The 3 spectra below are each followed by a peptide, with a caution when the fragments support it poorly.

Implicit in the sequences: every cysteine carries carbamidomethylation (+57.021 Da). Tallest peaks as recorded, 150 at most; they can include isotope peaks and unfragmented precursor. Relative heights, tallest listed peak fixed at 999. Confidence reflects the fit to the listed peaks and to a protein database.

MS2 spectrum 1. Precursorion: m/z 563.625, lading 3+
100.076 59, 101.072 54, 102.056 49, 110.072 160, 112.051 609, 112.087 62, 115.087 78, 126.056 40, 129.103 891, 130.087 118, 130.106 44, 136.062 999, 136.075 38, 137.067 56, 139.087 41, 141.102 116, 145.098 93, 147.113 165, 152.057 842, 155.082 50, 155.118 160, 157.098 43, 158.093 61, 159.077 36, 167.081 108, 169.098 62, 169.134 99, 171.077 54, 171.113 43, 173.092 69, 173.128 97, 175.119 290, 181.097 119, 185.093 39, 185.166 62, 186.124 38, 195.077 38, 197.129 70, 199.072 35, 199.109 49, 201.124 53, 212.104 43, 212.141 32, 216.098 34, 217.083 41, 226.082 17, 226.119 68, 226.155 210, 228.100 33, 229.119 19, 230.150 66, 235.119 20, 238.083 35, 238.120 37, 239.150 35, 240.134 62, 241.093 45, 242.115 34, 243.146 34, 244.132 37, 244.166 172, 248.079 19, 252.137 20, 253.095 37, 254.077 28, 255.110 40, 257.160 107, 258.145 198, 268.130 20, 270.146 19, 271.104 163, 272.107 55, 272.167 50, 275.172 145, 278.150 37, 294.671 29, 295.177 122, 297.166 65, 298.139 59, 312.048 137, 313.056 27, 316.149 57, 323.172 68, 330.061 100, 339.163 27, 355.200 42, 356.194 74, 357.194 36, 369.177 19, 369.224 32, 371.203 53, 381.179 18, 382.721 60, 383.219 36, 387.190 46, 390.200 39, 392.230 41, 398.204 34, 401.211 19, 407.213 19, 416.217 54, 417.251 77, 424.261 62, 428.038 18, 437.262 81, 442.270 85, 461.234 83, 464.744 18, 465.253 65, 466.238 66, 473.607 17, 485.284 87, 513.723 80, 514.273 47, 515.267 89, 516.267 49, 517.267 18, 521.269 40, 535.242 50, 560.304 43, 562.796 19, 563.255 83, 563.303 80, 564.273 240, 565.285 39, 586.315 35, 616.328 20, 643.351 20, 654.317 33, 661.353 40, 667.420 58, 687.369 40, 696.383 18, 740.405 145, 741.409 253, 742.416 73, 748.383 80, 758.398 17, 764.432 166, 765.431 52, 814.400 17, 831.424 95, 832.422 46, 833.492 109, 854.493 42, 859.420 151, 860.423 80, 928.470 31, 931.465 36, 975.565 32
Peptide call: ATKDTVAAPS(+79.97)PKPTPK
How sure: very likely, 90%
Elemental formula: C71H122N19O26P
Monoisotopic mass: 1687.8546 Da
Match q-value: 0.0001
Order taken from the database: A1-T2, K3-D4, T5-V6, P9-S10, P11-K12, P13-T14
Annotated peaks: y1-H2O = 129.10; y1-NH3 = 130.09; y1-H2O iso1 = 130.11; a2 = 145.10; y1 = 147.11; b2-H2O = 155.08; b2 = 173.09; y2-H2O = 226.16; y2 = 244.17; b4-H2O = 398.20; b4 = 416.22; y8-H3PO4++ = 417.25; y4-H2O = 424.26; y4 = 442.27; y8++ = 466.24; b6 = 616.33; y6 = 667.42; b7 = 687.37; b8-H2O = 740.41; b8 = 758.40; y8-H3PO4 = 833.49; y8 = 931.47; y10-H3PO4 = 975.57

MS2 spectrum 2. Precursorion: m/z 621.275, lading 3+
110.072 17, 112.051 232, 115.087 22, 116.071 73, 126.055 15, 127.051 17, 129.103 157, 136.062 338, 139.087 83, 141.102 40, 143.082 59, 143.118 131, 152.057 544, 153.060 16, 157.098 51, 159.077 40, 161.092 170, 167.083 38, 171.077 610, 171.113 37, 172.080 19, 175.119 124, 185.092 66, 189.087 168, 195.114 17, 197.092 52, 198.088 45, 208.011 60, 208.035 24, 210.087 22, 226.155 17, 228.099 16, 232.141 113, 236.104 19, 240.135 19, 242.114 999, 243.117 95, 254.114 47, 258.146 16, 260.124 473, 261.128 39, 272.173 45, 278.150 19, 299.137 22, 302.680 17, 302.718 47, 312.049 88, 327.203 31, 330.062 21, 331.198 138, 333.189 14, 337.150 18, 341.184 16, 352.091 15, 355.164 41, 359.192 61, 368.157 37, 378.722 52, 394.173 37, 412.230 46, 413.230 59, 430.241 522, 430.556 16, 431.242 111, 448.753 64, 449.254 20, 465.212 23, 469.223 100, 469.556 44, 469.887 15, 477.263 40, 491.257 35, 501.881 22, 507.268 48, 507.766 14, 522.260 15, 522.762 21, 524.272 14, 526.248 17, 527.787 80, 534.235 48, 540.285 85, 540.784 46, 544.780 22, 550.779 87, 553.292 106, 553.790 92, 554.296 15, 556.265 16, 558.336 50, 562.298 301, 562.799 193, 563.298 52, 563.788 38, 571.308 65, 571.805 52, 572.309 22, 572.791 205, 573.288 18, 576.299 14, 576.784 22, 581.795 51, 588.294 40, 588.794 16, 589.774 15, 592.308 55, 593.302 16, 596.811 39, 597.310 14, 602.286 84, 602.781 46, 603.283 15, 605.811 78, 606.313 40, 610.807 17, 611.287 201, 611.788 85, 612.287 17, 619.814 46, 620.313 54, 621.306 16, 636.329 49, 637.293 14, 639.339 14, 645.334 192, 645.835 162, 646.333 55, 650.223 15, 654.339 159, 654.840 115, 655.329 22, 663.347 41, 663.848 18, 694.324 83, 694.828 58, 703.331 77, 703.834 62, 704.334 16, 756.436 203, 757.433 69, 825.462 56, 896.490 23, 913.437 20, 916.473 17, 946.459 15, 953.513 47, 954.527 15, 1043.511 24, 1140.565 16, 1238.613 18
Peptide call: TSAVPSS(+79.97)TGAS(+79.97)PTKPSAR
How sure: toss-up, 60%
Other candidates: TSAVPS(+79.97)STGAS(+79.97)PTKPSAR, long shot, 35%
These differ only in where the modification sits.
Annotated peaks for the leading candidate: internal AV-CO = 143.12; internal PS-CO = 157.10; internal SA = 159.08; a2 = 161.09; internal PS-H2O = 167.08; b2-H2O = 171.08; internal AV = 171.11; b2-H2O iso1 = 172.08; y1 = 175.12; internal PS = 185.09; b2 = 189.09; internal KP = 226.16; internal SAV-H2O = 240.14; b3-H2O = 242.11; b3-H2O iso1 = 243.12; internal SAV = 258.15; b3 = 260.12; b3 iso1 = 261.13; internal PTK = 327.20; a4 = 331.20; y3 = 333.19; b4-H2O = 341.18; internal PSS(+79.97) = 352.09; b4 = 359.19; y7++ = 378.72; y4-H2O = 412.23; y8-H3PO4++ = 413.23; y4 = 430.24; y4 iso1 = 431.24; y9-H3PO4++ = 448.75; y9-H3PO4++ iso1 = 449.25; y10-H3PO4++ = 477.26; y10++ = 526.25; y11-H3PO4++ = 527.79; y5 = 558.34; y12-H3PO4++ = 611.29; y12-H3PO4++ iso1 = 611.79; y12-H3PO4++ iso2 = 612.29; y14-H3PO4++ = 703.33; y14-H3PO4++ iso1 = 703.83; y14-H3PO4++ iso2 = 704.33; y7 = 756.44; y7 iso1 = 757.43; y8-H3PO4 = 825.46; y9-H3PO4 = 896.49; y10-H3PO4 = 953.51

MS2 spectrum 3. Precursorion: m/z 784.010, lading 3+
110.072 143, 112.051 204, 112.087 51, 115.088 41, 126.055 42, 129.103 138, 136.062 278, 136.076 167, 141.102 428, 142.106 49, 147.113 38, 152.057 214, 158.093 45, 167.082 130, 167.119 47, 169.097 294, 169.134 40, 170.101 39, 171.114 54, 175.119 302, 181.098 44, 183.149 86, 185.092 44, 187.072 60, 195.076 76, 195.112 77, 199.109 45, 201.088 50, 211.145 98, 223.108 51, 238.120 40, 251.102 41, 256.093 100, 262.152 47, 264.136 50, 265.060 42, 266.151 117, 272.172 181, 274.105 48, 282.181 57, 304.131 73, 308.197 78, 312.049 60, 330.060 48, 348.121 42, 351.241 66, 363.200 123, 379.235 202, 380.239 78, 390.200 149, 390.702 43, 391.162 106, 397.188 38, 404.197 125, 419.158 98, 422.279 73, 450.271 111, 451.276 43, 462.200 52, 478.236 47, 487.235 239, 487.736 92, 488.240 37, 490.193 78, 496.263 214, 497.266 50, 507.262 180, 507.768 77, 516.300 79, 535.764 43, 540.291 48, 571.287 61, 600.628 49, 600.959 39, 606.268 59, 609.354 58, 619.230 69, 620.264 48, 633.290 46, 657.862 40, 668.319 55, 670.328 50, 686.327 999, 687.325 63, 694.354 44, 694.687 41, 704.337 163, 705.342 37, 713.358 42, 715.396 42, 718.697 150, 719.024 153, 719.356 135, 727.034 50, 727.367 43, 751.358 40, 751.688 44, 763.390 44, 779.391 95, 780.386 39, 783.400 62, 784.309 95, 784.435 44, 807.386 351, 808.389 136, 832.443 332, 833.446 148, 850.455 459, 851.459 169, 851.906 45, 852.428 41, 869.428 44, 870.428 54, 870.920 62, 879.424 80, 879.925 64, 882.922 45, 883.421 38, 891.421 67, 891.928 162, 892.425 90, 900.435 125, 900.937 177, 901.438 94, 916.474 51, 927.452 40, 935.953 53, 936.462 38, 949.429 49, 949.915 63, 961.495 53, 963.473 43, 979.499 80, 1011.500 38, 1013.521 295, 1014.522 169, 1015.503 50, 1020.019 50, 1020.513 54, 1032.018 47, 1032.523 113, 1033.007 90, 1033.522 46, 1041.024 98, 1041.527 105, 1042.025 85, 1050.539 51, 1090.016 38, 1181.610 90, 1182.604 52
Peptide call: S(+79.97)ASRQTGHPS(+79.97)PAPSNAQPMIR
How sure: likely, 70%
Other candidates: SAS(+79.97)RQTGHPS(+79.97)PAPSNAQPMIR, long shot, 10%; SASRQT(+79.97)GHPS(+79.97)PAPSNAQPMIR, long shot, 10%
These differ only in where the modification sits.
Annotated peaks for the leading candidate: imm H = 110.07; imm R-NH3 = 112.09; y1-NH3 = 158.09; y1 = 175.12; b8-H3PO4++ = 404.20; y9++ = 507.26; y9++ iso1 = 507.77; y4 = 516.30; b12-H3PO4++ = 620.26; b7-H3PO4 = 670.33; y6 = 715.40; precursor-H3PO4+++ = 751.36; precursor-H3PO4+++ iso1 = 751.69; b8-H3PO4 = 807.39; b8-H3PO4 iso1 = 808.39; y8 = 916.47; y9 = 1013.52; y9 iso1 = 1014.52; y11 = 1181.61; y11 iso1 = 1182.60

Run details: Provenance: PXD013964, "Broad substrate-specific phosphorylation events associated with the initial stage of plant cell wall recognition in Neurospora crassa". Derived from Neurospora crassa. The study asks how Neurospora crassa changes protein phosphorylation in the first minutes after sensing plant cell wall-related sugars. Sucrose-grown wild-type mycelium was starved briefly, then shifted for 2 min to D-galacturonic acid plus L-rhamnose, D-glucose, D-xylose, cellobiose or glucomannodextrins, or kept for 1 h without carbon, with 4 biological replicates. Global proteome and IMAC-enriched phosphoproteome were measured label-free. Peptides were generated by digestion with trypsin. The data come from Q Exactive.